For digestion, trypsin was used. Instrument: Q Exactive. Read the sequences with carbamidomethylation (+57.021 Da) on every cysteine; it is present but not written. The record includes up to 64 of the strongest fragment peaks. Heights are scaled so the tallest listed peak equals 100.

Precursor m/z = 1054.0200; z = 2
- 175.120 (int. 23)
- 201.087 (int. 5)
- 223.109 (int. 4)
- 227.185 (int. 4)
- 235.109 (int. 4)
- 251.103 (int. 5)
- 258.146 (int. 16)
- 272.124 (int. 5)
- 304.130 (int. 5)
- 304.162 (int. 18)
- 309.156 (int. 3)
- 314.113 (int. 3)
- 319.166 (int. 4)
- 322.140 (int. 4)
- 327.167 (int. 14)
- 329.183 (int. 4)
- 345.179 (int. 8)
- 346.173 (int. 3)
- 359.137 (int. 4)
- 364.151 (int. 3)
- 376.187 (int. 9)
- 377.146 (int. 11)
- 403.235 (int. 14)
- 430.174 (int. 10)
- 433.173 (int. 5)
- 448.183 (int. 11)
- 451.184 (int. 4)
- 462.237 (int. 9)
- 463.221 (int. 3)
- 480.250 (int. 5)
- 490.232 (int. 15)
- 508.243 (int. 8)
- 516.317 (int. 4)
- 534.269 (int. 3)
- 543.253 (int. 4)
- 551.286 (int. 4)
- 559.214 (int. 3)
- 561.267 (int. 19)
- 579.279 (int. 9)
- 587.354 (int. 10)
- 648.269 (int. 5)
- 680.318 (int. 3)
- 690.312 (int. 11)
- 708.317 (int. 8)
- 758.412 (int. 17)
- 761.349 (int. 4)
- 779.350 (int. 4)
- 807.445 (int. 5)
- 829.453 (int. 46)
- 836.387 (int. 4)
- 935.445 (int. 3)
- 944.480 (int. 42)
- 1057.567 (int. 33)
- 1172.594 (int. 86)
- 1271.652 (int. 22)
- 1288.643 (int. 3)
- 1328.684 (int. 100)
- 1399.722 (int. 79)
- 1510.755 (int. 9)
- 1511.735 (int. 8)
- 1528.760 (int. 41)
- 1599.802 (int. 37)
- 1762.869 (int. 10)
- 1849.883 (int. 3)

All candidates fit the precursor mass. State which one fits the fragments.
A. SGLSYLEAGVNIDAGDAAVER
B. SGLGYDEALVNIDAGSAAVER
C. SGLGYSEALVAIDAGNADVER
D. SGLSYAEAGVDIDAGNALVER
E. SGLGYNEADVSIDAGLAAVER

Select D (SGLSYAEAGVDIDAGNALVER). For the b and y ions, the match counts are 9 for A, 5 for B, 5 for C, 25 for D and 5 for E.

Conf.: 99%
Assignments:
175.120 y1
201.087 internal AE
223.109 internal SY-CO
235.109 internal YA
251.103 internal SY
258.146 b3
272.124 internal AEA
304.130 internal SYA-H2O
304.162 y2
322.140 internal SYA
327.167 b4-H2O
345.179 b4
364.151 internal YAE
403.235 y3
451.184 internal SYAE
480.250 a5
490.232 b5-H2O
508.243 b5
516.317 y4
551.286 a6
561.267 b6-H2O
579.279 b6
587.354 y5
690.312 b7-H2O
708.317 b7
758.412 y7
761.349 b8-H2O
779.350 b8
829.453 y8
836.387 b9
935.445 b10
944.480 y9
1057.567 y10
1172.594 y11
1271.652 y12
1328.684 y13
1399.722 y14
1510.755 y15-H2O
1511.735 y15-NH3
1528.760 y15
1599.802 y16
1762.869 y17
1849.883 y18